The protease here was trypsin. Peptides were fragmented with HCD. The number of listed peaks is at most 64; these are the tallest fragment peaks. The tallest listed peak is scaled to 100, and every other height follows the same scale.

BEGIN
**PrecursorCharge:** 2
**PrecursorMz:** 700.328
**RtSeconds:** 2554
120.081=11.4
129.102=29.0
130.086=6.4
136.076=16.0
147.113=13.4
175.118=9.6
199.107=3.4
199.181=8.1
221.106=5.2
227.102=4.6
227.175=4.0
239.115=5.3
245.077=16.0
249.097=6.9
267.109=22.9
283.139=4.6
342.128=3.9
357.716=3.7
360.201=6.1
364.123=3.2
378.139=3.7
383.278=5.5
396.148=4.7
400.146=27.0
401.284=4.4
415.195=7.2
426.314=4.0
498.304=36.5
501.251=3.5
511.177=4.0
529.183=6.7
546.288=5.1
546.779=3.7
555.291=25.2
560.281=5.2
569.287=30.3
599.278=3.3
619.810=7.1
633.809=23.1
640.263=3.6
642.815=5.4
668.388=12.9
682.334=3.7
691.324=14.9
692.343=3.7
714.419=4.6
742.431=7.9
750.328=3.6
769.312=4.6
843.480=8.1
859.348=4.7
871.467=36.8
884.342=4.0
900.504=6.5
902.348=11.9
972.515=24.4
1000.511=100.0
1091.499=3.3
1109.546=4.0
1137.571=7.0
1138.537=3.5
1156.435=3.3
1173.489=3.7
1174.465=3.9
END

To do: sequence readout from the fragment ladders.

The precursor ion (m/z 700.328, charge 2+) has a neutral mass of 1398.641 Da.

Reading the y ions from the C-terminus, with water plus a proton (19.018) as the start:
y 400.146: +381.128 = a gap, not read here
y 529.183: +129.037 = E
y 902.348: +373.165 = a gap, not read here
y 1173.489: +271.141 = maybe D + R; order not shown
Subtract the last y ion from the whole peptide (MH+): 226.16 = maybe L/I + L/I

b ladder as read from the N-terminus, with a proton (1.007) as the base:
b2 227.175: +226.168 = maybe L/I + L/I
b3 383.278: +156.103 = R
b4 498.304: +115.026 = D
b6 742.431: +244.127 = maybe F + P, or L/I + M; order not shown
b7 871.467: +129.036 = E
b8 1000.511: +129.044 = E
b9 1137.571: +137.060 = H
From the final b ion to the full peptide (MH+, water subtracted): 244.07 = maybe D + E; order not shown

Putting the steps together: <226.168>RD<244.127>EEH<244.07>. This is not a full sequence.

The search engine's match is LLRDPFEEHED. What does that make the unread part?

The gap of 226.168 is LL, calculated 226.168.
The gap of 244.127 is PF, calculated 244.121.
The gap of 244.07 is ED, calculated 244.070.
Total: 1398.642 Da calculated, 1398.641 Da from the precursor.

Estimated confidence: 99%
Fragment matches: 120.08: imm F | 199.18: a2 | 227.18: b2 | 239.12: internal EH-28 | 245.08: y2-18 | 249.10: internal EH-18 | 267.11: internal EH | 378.14: internal EEH-18 | 383.28: b3 | 396.15: internal EEH | 400.15: y3 | 498.30: b4 | 511.18: y4-18 | 529.18: y4 | 560.28: b9-18^2+ | 569.29: b9^2+ | 633.81: b10^2+ | 691.32: p-18^2+ | 742.43: b6 | 769.31: internal PFEEHE | 871.47: b7 | 884.34: y7-18 | 902.35: y7 | 972.52: a8 | 1000.51: b8 | 1137.57: b9 | 1173.49: y9